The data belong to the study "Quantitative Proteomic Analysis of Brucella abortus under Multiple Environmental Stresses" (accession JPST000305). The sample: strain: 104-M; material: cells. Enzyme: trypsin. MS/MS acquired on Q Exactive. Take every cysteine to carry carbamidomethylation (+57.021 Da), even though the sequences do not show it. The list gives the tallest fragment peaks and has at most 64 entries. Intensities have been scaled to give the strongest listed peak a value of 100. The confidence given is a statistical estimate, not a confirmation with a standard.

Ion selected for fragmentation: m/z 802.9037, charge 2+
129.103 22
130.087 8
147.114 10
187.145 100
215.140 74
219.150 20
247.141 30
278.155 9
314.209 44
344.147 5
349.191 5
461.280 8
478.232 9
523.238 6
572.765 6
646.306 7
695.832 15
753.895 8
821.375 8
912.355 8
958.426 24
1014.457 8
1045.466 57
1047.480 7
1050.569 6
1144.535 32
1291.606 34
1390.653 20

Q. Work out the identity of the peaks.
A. 147.11 [y1 +K], 278.16 [y2 +M], 349.19 [y3 +A], 478.23 [y4 +E], 821.38 [y7 +DLD], 958.43 [y8 +H], 1045.47 [y9 +S], 523.24 [y9^2+], 1144.54 [y10 +V], 572.77 [y10^2+], 1291.61 [y11 +F], 646.31 [y11^2+], 695.83 [y12^2+ +V], 215.14 [b2 +TI], 314.21 [b3 +V], 461.28 [b4 +F], 129.10 [y1-H2O], 130.09 [y1-NH3], 187.15 [a2], 344.15 [int DLD]

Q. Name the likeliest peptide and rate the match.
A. TIVFVSHDLDEAMK (0.99)

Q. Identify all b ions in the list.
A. b2, b3 and b4.